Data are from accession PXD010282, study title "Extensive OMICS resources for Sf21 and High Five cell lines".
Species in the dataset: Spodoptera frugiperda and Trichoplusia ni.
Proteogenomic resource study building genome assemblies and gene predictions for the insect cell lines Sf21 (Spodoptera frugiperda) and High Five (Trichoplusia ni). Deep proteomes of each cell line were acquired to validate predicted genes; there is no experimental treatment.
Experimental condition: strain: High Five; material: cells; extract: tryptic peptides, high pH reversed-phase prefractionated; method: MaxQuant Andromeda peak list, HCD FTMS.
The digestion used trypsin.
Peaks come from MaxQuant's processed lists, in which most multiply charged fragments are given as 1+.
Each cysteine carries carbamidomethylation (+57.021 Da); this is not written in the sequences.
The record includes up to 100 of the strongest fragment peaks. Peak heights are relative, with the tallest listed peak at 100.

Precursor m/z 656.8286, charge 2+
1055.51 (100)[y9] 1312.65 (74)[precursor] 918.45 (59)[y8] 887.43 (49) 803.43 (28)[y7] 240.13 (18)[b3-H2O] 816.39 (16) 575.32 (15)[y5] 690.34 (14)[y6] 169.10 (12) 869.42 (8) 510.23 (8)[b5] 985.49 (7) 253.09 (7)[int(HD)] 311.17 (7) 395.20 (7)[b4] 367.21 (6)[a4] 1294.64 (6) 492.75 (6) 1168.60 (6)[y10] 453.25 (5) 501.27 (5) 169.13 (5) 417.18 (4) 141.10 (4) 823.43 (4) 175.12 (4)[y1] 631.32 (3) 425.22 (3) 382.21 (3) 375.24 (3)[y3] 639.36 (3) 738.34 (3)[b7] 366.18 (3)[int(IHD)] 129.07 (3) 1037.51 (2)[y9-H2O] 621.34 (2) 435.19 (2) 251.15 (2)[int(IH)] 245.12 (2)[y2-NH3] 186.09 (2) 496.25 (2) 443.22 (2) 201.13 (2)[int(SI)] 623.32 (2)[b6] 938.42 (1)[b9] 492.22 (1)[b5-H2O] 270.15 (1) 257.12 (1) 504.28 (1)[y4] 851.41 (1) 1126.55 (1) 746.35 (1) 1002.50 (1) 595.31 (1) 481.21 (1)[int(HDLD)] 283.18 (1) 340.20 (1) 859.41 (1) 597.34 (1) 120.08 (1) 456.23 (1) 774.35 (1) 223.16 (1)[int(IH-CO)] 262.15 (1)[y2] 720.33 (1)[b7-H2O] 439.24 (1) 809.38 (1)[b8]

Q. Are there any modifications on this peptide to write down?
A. No, none.

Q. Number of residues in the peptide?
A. 12 residues in total.

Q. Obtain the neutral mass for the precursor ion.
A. The neutral mass is 1311.643 Da, from (m/z − 1.00728) × 2.

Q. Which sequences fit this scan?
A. GSIHDLDAEISR
Assignment confidence: 0.99

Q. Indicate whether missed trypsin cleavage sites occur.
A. No missed sites.

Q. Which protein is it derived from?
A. Uncharacterized protein LOC113492469 (LOC113492469, A0A7E5VBQ7, Trichoplusia ni), residues 99 to 110.